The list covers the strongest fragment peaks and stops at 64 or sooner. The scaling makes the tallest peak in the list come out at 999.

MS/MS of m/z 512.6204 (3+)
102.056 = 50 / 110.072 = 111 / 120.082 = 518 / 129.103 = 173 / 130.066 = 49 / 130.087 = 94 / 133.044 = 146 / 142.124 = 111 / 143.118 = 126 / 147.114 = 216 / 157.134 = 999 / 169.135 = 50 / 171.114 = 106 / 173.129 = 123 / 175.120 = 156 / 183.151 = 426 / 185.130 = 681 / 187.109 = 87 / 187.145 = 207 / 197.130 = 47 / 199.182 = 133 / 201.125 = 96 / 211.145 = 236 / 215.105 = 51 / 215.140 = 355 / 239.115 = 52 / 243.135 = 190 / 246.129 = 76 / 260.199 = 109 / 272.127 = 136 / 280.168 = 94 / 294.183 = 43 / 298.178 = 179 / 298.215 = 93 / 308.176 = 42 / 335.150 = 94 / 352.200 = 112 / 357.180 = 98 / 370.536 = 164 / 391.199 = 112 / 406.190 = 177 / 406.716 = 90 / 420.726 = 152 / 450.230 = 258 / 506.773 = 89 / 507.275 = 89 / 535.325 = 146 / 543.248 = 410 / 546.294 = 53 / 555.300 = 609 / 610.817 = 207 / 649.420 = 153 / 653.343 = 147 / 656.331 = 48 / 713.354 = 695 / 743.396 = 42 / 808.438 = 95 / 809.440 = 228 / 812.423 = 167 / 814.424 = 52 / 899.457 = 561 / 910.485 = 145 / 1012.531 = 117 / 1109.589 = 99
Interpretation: ALIEPLSVGIHAC(+57.02)R (near certain)
Modifications: carbamidomethylation on C13
Formula: C67H114N20O19S
Monoisotopic mass: 1534.8290 Da
Error: +6.8 ppm
Matched intensity: 70%
Protein: Sorbitol dehydrogenase (SORD, Q00796)
Species: Homo sapiens
Order not shown by the fragments: A1-L2
Interpreted peaks: 102.056 = imm(E); 110.072 = imm(H); 133.044 = imm(C(cam)); 143.118 = int. GI-28; 157.134 = a2; 171.114 = int. GI; 173.129 = int. LS-28; 175.120 = y1; 183.151 = int. PL-28; 185.130 = b2; 187.109 = int. SV; 201.125 = int. LS; 211.145 = int. PL; 215.140 = int. IE-28; 243.135 = int. IE; 272.127 = y4^2+; 280.168 = int. PLS-18; 298.178 = int. PLS; 298.215 = b3; 308.176 = int. GIH; 335.150 = y2; 357.180 = y6^2+; 406.190 = y3; 406.716 = y7^2+; 450.230 = y8^2+; 506.773 = y9^2+; 507.275 = y9^2+ iso1; 543.248 = y4; 546.294 = y10-18^2+; 555.300 = y10^2+; 610.817 = y11-18^2+; 656.331 = y5; 713.354 = y6; 812.423 = y7; 899.457 = y8; 1012.531 = y9; 1109.589 = y10

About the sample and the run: Organism(s): Homo sapiens. Acquired with HCD fragmentation.